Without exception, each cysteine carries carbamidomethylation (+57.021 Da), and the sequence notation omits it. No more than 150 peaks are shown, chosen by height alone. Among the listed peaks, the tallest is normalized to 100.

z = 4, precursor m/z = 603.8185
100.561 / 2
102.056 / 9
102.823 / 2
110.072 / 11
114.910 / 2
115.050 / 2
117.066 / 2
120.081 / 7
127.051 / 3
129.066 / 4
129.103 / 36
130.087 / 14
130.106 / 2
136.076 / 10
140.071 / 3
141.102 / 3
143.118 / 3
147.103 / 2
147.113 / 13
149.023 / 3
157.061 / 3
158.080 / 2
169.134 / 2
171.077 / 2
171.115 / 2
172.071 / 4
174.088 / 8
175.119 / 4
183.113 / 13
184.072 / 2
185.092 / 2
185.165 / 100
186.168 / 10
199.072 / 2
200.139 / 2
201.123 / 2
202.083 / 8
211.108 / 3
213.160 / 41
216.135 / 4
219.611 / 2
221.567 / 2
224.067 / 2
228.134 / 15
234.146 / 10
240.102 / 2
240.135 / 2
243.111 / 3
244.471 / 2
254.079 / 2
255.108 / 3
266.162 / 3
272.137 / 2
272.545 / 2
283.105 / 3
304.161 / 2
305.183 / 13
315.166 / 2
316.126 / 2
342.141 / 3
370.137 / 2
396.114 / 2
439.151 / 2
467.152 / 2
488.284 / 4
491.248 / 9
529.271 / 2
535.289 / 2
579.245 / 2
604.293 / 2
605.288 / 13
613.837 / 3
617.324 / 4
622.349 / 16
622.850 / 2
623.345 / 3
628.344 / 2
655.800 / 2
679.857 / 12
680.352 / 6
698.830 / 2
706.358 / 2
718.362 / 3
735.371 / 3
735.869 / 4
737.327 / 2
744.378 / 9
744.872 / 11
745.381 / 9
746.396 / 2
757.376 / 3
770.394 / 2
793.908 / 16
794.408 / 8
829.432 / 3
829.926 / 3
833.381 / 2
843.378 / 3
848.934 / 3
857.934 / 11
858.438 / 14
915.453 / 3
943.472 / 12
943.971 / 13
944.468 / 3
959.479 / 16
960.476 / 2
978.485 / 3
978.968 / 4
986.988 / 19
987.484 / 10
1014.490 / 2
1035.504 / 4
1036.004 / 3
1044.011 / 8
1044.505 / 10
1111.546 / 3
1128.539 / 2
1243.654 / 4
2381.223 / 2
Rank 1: LVINSGNGAVEDRKPSGLNGEASK
How sure: 0.99
Lower-ranked matches: none in contention
PTMs: none | Elemental formula: C100H170N32O37 | Theoretical neutral mass: 2411.2405 Da | Organism: Homo sapiens | Measured neutral mass: 2411.245 Da | Order taken from the database: L1-V2, G6-N7, R13-K14, P15-G17, L18-N19, G20-E21
Fragment annotation: 147.11 y1; 234.15 y2; 305.18 y3; 491.25 y5; 718.36 y7; 959.48 y10; 1243.65 y12; 622.35 y12^2; 679.86 y13^2; 744.38 y14^2; 793.91 y15^2; 829.43 y16^2; 857.93 y17^2; 943.47 y19^2; 986.99 y20^2; 1044.01 y21^2; 213.16 b2; 129.10 y1-18; 130.09 y1-17; 216.14 y2-18; 757.38 y8-18; 535.29 y11-18^2; 613.84 y12-17^2; 735.37 y14-18^2; 735.87 y14-17^2; 848.93 y17-18^2; 978.49 y20-17^2; 1035.50 y21-17^2; 185.17 a2; 129.07 GA internal; 143.12 AV-28 internal; 171.12 AV internal; 172.07 GN internal; 174.09 NS-28 internal; 184.07 NS-18 internal; 185.09 PS internal; 200.14 IN-28 internal; 202.08 NS internal; 228.13 IN internal; 243.11 NGA internal; 272.14 DR internal; 315.17 INS internal; 316.13 SGNG internal; 529.27 EDRK internal; 102.06 imm. E; 130.11 y1-18 M+1; 186.17 a2 M+1; 622.85 y12^2 M+1; 623.35 y12^2 M+2; 794.41 y15^2 M+1; 858.44 y17^2 M+1; 943.97 y19^2 M+1; 944.47 y19^2 M+2; 960.48 y10 M+1; 987.48 y20^2 M+1; 1036.00 y21-17^2 M+1; 1044.51 y21^2 M+1

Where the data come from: The sample is from Homo sapiens. Recorded for this sample: material: primary fibroblasts; treatment: interleukin 1-beta; extract: cytoplasmic fraction; method: Q Exactive, data-dependent, label-free. Digestion was done with trypsin. Note that fragmentation was by HCD.